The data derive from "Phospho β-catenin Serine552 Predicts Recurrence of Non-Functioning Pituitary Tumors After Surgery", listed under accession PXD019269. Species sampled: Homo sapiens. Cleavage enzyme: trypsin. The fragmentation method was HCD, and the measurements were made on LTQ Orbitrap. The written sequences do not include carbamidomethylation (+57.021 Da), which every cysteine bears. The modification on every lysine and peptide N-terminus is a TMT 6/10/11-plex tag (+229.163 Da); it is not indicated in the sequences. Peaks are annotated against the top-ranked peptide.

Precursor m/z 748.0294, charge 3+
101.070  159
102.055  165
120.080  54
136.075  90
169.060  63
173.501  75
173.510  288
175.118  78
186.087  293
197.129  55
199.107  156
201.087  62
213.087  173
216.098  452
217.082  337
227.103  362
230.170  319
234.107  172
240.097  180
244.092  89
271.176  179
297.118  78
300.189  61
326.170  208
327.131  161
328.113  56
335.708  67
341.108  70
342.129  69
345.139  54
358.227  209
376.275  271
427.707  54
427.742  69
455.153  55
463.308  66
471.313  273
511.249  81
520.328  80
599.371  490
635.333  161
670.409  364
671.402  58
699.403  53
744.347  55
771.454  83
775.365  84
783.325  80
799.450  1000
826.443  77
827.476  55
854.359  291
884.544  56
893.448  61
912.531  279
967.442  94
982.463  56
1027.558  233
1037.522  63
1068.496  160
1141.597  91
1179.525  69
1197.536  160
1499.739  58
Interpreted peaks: 234.107 = y2; 744.347 = y7; 358.227 = b1; 471.313 = b2; 599.371 = b3; 670.409 = b4; 799.450 = b5; 912.531 = b6; 1027.558 = b7; 1141.597 = b8; 216.098 = y2-H2O; 217.082 = y2-NH3; 345.139 = y3-NH3; 771.454 = a5; 186.087 = internal GQ; 199.107 = internal PE-CO; 201.087 = internal AQ[+0.9840]; 213.087 = internal DP; 227.103 = internal PE; 326.170 = internal PEV; 327.131 = internal NDP; 342.129 = internal DPE; 511.249 = internal PEVGQ; 101.070 = imm(Q); 102.055 = imm(E); 230.170 = cleaved tag
Possible identities: {"QLQAQ[+0.9840]IDNQNDPEVGQQS": "firm, 99%"}
Theoretical neutral mass: 2241.0712 Da
Error: -2.2 ppm
Share of listed intensity explained: 63%
Bonds covered: 10 of 17
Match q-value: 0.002
Protein: G-protein coupled receptor-associated sorting protein 2 (GPRASP2, Q96D09)
Location: 821-838
Measured neutral mass: 2241.066 Da